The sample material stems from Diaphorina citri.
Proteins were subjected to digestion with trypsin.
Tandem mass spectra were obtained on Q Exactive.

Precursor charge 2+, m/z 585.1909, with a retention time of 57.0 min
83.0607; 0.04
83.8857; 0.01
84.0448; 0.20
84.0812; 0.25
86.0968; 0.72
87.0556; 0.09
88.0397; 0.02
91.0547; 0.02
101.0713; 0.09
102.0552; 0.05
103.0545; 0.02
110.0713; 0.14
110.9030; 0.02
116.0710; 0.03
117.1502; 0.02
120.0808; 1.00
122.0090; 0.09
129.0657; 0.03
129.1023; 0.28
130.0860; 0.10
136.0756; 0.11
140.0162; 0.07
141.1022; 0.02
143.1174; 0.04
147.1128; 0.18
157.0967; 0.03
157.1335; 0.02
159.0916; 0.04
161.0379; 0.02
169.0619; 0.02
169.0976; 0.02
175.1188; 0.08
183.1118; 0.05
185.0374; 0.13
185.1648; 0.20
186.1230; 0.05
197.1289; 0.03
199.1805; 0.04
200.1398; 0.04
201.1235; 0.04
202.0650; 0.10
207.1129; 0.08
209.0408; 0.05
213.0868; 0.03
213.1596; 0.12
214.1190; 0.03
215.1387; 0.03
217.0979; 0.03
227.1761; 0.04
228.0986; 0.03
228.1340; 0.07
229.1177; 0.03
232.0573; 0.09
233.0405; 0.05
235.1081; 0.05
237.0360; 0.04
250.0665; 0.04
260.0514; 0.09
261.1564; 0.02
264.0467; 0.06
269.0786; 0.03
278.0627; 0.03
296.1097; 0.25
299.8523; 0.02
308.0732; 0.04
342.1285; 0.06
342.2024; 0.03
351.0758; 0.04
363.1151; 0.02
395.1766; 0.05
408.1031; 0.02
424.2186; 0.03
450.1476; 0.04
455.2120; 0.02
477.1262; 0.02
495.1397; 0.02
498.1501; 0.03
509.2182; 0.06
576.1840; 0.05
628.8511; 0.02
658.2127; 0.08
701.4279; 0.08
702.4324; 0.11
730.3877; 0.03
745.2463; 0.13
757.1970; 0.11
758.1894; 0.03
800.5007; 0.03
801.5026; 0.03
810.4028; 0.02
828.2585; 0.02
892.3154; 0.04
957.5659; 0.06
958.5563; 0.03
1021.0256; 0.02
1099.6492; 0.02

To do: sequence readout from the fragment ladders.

Converting the precursor at m/z 585.1909 (2+) to neutral mass gives 1168.367 Da.

y series, reading in from the C-terminus, initial value water plus a proton (19.018):
y1 147.1128: +128.0950 = K
y2 296.1097: +148.9969 = C(+45.99)
y3 395.1766: +99.0669 = V
y4 509.2182: +114.0416 = N
y5 658.2127: +148.9945 = C(+45.99)
y6 745.2463: +87.0336 = S
y7 892.3154: +147.0691 = F
The whole peptide (MH+) lies 277.06 above the last y ion, matching perhaps C(+45.99) + Q (order unknown)

These steps get as far as [277.06 Da]FSC[+45.9877]NVC[+45.9877]K, leaving the gaps open.

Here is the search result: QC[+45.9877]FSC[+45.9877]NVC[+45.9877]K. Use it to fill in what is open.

277.06 = QC[+45.9877] (calculated 277.055)
Peptide mass: 1168.367 Da (calculated).

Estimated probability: 99%
Fragment assignments: 84.0448 imm(Q-NH3), 84.0812 imm(K-NH3), 87.0556 imm(N), 101.0713 a1, 120.0808 imm(F), 129.1023 y1-H2O, 130.0860 y1-NH3, 147.1128 y1, 250.0665 a2, 260.0514 b2-H2O, 278.0627 b2, 296.1097 y2, 351.0758 int. SC[+45.9877]N, 363.1151 int. C[+45.9877]NV, 395.1766 y3, 408.1031 b3-NH3, 450.1476 int. SC[+45.9877]NV, 495.1397 b4-NH3, 509.2182 y4, 576.1840 precursor-H2O++, 658.2127 y5, 745.2463 y6, 757.1970 b6-H2O, 892.3154 y7